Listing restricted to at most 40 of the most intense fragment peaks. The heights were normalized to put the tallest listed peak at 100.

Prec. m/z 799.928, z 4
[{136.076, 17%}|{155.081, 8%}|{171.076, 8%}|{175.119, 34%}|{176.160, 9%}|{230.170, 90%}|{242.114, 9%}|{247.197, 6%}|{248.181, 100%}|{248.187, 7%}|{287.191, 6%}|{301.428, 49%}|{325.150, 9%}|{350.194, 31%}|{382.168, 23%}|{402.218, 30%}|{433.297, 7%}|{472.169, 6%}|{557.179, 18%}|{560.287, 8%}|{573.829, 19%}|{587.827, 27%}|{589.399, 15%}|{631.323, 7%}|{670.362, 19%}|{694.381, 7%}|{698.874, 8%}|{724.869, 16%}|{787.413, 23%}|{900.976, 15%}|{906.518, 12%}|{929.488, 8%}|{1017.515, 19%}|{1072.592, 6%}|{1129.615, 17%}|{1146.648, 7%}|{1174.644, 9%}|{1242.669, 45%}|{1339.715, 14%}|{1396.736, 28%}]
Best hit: (tmt)-GDTGAK(tmt)GEP(ox)GATGVQGPP(ox)GPAGEEGK(tmt)R
Confidence: leaning
Observed mass: 3195.683 Da
Assigned peaks: 155.081 -> internal GP | 171.076 -> internal P(ox)G | 175.119 -> y1 | 230.170 -> cleaved tag | 242.114 -> internal P(ox)GA | 287.191 -> b1 | 325.150 -> internal GPP(ox)G | 402.218 -> b2 | 560.287 -> b4 | 587.827 -> b8++ | 589.399 -> y3 | 631.323 -> b5 | 670.362 -> y11++ | 698.874 -> y12++ | 787.413 -> b13++ | 900.976 -> b15++ | 929.488 -> b16++ | 1072.592 -> y8 | 1129.615 -> y9 | 1146.648 -> a8 | 1174.644 -> b8 | 1242.669 -> y10 | 1339.715 -> y11 | 1396.736 -> y12

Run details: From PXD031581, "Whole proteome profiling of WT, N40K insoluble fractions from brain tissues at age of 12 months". The sample is from Mus musculus. Recorded for this sample: run type: fraction series; material: hippocampus; time: 12 months of age; extract: RIPA-insoluble fraction (8 M urea, 2% SDS); tmt mix: wild type and N40K transgenic; fraction: 32. The digesting enzyme was trypsin. The mass spectrometer used was Q Exactive HF, with HCD as the fragmentation method.